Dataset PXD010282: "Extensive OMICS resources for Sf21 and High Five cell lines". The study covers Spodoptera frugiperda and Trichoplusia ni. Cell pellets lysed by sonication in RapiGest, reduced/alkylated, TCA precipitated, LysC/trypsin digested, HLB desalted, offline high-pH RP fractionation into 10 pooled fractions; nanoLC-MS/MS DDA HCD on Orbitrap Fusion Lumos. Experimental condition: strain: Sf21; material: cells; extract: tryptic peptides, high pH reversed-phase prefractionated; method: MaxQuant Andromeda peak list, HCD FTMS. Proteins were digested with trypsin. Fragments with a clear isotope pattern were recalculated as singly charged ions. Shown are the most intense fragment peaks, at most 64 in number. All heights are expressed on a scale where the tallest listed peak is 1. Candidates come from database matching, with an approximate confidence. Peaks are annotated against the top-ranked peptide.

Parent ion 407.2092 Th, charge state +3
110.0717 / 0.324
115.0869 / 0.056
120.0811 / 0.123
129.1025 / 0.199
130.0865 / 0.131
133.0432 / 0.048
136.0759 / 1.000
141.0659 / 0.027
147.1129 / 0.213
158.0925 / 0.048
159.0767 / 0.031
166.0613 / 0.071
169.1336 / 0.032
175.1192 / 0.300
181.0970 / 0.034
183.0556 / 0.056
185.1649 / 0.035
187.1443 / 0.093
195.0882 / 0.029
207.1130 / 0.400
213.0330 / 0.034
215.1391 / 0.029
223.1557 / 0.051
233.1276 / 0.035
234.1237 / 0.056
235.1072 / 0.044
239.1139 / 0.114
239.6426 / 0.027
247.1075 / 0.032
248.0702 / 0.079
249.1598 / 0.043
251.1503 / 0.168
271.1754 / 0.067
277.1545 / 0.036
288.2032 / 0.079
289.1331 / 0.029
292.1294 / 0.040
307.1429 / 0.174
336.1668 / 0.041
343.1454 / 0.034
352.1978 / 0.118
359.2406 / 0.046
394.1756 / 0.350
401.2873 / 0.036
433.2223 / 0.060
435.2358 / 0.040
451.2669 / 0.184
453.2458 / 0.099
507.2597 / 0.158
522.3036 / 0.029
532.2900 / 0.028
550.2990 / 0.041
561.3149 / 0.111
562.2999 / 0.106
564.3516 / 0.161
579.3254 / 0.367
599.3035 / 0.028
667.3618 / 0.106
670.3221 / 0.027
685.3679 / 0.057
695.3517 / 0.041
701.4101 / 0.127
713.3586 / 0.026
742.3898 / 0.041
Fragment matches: 110.0717 (H immonium) | 129.1025 (y1-H2O) | 130.0865 (y1-NH3) | 133.0432 (C(cam) immonium) | 136.0759 (Y immonium) | 147.1129 (y1) | 187.1443 (a2) | 215.1391 (b2) | 223.1557 (internal LH-CO) | 239.1139 (internal HT) | 248.0702 (internal SC(cam)) | 249.1598 (internal YI-CO) | 251.1503 (internal LH) | 277.1545 (internal YI) | 289.1331 (y2-H2O) | 307.1429 (y2) | 336.1668 (internal HTP) | 352.1978 (b3) | 394.1756 (y3) | 435.2358 (b4-H2O) | 453.2458 (b4) | 507.2597 (y4) | 522.3036 (a5) | 532.2900 (b5-H2O) | 550.2990 (b5) | 670.3221 (y5) | 685.3679 (a6) | 695.3517 (b6-H2O) | 713.3586 (b6)
Matches:
1) TLHTPYISC(cam)K, probability 0.99
Elemental formula: C54H86N14O16S
Calculated mass: 1218.6067 Da
Mass error: -0.8 ppm
Bond coverage: 8 of 9
Residues whose order the peaks leave open: T1-L2